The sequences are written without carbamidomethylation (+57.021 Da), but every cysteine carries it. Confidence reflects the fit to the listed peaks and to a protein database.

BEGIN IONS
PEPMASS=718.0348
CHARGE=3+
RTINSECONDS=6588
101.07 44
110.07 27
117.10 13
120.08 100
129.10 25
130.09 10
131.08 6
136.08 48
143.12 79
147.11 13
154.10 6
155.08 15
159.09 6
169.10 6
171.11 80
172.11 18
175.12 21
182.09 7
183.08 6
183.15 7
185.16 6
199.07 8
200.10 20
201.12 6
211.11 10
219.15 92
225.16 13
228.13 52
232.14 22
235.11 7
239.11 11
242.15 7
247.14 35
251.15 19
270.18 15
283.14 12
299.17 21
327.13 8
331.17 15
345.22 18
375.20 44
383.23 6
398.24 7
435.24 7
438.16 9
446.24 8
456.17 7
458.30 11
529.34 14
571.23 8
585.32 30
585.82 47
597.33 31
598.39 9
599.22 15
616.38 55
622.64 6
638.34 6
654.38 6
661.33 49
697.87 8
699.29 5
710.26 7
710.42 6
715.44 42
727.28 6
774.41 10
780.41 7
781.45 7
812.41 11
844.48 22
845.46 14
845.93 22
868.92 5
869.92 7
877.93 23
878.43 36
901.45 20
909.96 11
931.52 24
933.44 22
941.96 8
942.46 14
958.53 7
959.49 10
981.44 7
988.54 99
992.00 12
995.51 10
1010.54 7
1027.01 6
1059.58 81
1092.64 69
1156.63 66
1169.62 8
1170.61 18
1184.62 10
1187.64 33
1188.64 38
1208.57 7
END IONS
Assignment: VAVQMNDTHPTLAIPELM[Oxidation]R
Match confidence: 99%
Monoisotopic mass: 2151.0816 Da; Error: +0.4 ppm; Intensity explained: 39%; Bonds covered: 13 of 18; Residues whose order the peaks leave open: N6-D7, T8-H9, L12-A13, P15-E16, L17-M18
Annotated peaks:
- 175.12: y1
- 435.24: y3
- 661.33: y5
- 331.17: y5 2+
- 774.41: y6
- 958.53: y8
- 1059.58: y9
- 1156.63: y10
- 697.87: y12 2+
- 812.41: y14 2+
- 877.93: y15 2+
- 941.96: y16 2+
- 1027.01: y18 2+
- 171.11: b2
- 270.18: b3
- 398.24: b4
- 597.33: y5-CH4SO
- 299.17: y5-CH4SO 2+
- 710.42: y6-CH4SO
- 781.45: y7-CH4SO
- 1092.64: y10-CH4SO
- 638.34: y11-H2O 2+
- 780.41: y14-CH4SO 2+
- 845.93: y15-CH4SO 2+
- 868.92: y15-H2O 2+
- 909.96: y16-CH4SO 2+
- 933.44: y16-NH3 2+
- 143.12: a2
- 383.23: internal PTLA
- 101.07: imm Q
- 110.07: imm H
- 878.43: y15 2+ 13C
- 942.46: y16 2+ 13C
Apparently also in the isolation window: FVQAGSEVSALLGR (2+, m/z 717.39): y2 232.14, b2 247.14, y3 345.22, b3 375.20, b4 446.24, y4 458.30, y5 529.34, y6 616.38, y7 715.44, y8 844.48, y9 931.52, y10 988.54, y12 1187.64

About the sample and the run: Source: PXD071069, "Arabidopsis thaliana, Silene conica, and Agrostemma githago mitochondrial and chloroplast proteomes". The proteins underwent trypsin digestion. The measurements used Q Exactive HF as the mass spectrometer and HCD for fragmentation.